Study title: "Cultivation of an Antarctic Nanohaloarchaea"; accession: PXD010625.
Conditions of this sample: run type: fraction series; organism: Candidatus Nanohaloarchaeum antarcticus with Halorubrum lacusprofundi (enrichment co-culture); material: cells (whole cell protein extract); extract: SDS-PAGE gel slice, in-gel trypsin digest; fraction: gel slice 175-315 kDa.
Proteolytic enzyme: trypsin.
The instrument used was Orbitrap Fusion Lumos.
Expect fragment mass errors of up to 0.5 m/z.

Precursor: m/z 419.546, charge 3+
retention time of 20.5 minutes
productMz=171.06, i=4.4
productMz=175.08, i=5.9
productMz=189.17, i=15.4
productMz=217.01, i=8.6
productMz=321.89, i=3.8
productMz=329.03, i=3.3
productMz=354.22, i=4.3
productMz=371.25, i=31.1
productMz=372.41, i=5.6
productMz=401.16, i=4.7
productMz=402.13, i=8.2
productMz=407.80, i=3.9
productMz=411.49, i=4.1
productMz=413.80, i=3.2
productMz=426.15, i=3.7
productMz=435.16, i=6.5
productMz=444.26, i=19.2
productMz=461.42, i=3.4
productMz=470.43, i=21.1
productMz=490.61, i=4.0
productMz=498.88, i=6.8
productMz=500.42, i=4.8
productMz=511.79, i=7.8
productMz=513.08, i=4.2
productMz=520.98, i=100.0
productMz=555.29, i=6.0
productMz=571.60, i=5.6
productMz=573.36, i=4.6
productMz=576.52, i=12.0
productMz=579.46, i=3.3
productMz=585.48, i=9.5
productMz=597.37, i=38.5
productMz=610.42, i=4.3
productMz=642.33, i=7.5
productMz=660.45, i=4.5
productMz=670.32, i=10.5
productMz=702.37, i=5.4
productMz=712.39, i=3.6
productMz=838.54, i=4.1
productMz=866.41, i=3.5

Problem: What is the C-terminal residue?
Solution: Residue: arginine (R).

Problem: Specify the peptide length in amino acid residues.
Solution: 11 residues in total.

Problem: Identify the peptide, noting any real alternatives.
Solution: SETARDPEPVR
Estimated confidence: 0.99

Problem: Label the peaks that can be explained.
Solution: y1 175.08 | y3 371.25 | y4 500.42 | y5 597.37 | y6 712.39 | y8++ 470.43 | y9++ 520.98 | y10++ 585.48 | b2 217.01 | b6 660.45 | y3-NH3 354.22 | y10-H2O++ 576.52 | b6-H2O 642.33 | a2 189.17 | y3 M+1 372.41

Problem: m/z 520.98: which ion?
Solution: The peak at m/z 520.98 is the ion y9++, which here means the last 9 residues (TARDPEPVR), charge 2+.

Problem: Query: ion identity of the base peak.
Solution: The peak at m/z 520.98 is the ion y9++, which here means the last 9 residues (TARDPEPVR), charge 2+.

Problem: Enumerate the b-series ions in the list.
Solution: b2 and b6.